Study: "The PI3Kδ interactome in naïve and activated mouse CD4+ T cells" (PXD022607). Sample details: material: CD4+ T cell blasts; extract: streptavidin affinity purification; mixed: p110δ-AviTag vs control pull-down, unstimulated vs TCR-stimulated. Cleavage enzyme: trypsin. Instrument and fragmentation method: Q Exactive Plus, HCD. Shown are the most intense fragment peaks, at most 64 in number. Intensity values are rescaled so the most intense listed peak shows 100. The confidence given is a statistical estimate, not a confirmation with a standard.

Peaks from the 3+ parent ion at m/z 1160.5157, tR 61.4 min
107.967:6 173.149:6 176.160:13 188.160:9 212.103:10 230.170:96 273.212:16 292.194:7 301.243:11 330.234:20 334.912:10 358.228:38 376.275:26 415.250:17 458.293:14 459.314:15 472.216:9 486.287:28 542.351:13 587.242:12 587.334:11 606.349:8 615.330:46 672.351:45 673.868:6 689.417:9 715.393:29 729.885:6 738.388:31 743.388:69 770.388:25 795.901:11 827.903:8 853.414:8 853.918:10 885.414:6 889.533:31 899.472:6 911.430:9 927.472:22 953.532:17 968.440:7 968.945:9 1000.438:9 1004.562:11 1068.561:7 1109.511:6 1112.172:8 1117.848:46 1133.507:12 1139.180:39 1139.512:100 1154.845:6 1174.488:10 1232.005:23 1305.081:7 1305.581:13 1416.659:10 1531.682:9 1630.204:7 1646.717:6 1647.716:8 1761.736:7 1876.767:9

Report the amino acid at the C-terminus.
Lysine, written K.

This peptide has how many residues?
27 amino acid residues.

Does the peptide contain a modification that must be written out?
Modified: yes (a TMT 6/10/11-plex tag on the N-terminus, oxidation on M25, oxidation on M26 and a TMT 6/10/11-plex tag on K27).

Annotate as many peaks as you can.
| m/z | ion |
|---|---|
| 376.275 | y1 +K(tmt) |
| 358.228 | b1 +(tmt)-Q |
| 415.250 | b2 +G |
| 486.287 | b3 +A |
| 615.330 | b4 +E |
| 672.351 | b5 +G |
| 743.388 | b6 +A |
| 927.472 | b8 +PS |
| 1416.659 | b12 |
| 1531.682 | b13 +D |
| 1646.717 | b14 +D |
| 1761.736 | b15 +D |
| 1876.767 | b16 +D |
| 1174.488 | b20^2 |
| 1232.005 | b21^2 +D |
| 459.314 | y2-CH4SO |
| 606.349 | y3-CH4SO |
| 953.532 | y6-CH4SO |
| 1068.561 | y7-CH4SO |
| 330.234 | a1 |
| 458.293 | a3 |
| 587.334 | a4 |
| 715.393 | a6 |
| 899.472 | a8 |
| 1139.180 | parent-CH4SO^3 |
| 1154.845 | parent-NH3^3 |
| 472.216 | internal DERA |
| 230.170 | tag ion |
| 1139.512 | parent-CH4SO^3 M+1 |
| 1647.716 | b14 M+1 |

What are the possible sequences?
(tmt)-QGAEGAPSPNYDDDDDERADDSLFM(ox)M(ox)K(tmt)
Confidence: 90%
Competing matches: none

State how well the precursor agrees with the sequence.
Calculated m/z 1160.5134 implies an error of +2.0 ppm.